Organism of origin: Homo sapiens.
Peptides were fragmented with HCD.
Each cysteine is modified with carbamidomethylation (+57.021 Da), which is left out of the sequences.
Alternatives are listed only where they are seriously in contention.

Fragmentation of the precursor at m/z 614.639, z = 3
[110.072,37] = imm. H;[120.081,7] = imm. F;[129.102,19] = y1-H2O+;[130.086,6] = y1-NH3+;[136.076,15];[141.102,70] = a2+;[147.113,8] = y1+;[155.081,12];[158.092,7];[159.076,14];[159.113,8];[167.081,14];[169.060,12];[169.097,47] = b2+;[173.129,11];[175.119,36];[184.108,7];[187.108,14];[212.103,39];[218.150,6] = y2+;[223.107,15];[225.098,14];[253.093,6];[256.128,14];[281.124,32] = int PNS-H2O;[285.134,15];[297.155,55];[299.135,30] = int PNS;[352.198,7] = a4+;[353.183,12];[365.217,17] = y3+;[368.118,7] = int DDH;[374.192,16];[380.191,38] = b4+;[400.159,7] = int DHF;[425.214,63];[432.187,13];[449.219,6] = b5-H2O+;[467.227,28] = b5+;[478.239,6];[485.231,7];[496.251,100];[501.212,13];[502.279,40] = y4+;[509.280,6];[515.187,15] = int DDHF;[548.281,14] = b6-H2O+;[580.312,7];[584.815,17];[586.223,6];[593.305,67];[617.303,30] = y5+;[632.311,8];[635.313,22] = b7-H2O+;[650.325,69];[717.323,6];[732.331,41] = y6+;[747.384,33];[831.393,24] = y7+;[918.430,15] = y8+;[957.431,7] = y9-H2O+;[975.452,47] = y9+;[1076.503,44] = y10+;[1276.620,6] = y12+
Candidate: PAPNSVSITGSVDDHFAK
Confidence in the match: very strong, 99%
Explained intensity: 47% | Backbone bonds with an ion: 14 of 17 | Species: Homo sapiens | Order not shown by the fragments: P1-A2, P3-N4, S7-I8